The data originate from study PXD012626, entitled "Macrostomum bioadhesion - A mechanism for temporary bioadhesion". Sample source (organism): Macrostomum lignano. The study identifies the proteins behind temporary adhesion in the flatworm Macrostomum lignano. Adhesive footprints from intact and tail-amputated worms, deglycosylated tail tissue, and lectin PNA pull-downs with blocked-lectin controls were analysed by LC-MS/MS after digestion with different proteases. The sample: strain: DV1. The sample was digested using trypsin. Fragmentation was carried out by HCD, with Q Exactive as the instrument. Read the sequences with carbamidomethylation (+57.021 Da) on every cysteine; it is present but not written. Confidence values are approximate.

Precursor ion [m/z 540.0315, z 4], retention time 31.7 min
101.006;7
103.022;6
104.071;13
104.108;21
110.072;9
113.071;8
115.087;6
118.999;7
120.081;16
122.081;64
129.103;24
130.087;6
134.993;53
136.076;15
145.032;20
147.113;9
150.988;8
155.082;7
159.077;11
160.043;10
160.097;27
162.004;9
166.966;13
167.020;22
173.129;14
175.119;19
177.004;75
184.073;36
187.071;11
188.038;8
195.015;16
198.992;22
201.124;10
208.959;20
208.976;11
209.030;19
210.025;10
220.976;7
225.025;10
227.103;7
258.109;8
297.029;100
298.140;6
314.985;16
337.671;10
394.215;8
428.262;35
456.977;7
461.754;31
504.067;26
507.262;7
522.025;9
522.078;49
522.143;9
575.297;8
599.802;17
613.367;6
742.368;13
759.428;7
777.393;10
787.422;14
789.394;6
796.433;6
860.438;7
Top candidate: HRGPEPIPEAGGVADVM[Oxidation]PGVR 90%
Chemical formula: C92H149N29O29S
Mass error: +8.0 ppm
Intensity explained: 15%
Neutral mass: 2156.097 Da
Residues the ladder does not order: H1-P6, P8-E9, A10-G12, P18-V20
Peak labels: immonium H 110.072; y1 175.119; b6(2+) 337.671; b7(2+) 394.215; y4 428.262; b9(2+) 507.262; y5 575.297; b12(2+) 599.802; b15(2+) 742.368; a7 759.428; b7 787.422; y7 789.394; y8-CH4SO 796.433; y8 860.438